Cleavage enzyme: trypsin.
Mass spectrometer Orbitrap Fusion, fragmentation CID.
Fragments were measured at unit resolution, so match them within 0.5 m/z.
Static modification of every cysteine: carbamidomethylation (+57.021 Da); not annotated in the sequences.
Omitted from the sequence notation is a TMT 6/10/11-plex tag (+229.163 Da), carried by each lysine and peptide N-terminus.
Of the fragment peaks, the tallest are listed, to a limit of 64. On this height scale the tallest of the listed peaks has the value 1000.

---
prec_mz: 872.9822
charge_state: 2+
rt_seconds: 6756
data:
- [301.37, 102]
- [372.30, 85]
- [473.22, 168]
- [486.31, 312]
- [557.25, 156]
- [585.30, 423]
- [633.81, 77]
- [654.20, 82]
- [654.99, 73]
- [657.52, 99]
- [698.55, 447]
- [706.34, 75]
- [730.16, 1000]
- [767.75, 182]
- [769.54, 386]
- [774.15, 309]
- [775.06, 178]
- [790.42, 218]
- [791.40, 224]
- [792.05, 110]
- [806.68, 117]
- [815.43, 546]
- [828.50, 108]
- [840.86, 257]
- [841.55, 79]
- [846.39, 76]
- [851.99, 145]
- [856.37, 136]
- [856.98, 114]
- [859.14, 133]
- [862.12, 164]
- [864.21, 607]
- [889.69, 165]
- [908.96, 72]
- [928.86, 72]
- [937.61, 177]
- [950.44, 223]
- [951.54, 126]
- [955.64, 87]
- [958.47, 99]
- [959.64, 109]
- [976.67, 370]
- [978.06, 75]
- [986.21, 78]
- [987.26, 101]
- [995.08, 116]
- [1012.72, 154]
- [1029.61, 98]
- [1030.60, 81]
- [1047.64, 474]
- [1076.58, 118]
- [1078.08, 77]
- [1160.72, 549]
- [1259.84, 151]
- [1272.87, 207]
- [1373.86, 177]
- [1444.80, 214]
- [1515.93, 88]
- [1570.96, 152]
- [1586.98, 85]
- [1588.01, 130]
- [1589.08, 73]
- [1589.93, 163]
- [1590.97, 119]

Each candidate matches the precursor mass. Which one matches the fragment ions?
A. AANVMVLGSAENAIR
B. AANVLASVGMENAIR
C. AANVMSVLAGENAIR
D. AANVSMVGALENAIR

The answer is B, AANVLASVGMENAIR.

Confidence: 99%
Fragment ions: 473.22 = y4, 790.42 = y7, 889.69 = y8, 976.67 = y9, 1047.64 = y10, 1160.72 = y11, 1259.84 = y12, 1373.86 = y13, 1444.80 = y14, 301.37 = b1, 372.30 = b2, 486.31 = b3, 585.30 = b4, 698.55 = b5, 769.54 = b6, 856.37 = b7, 955.64 = b8, 1012.72 = b9, 1272.87 = b11, 1570.96 = b14, 959.64 = y9-17, 1029.61 = y10-18, 937.61 = b8-18, 864.21 = parent-18(2+), 1030.60 = y10-18 iso1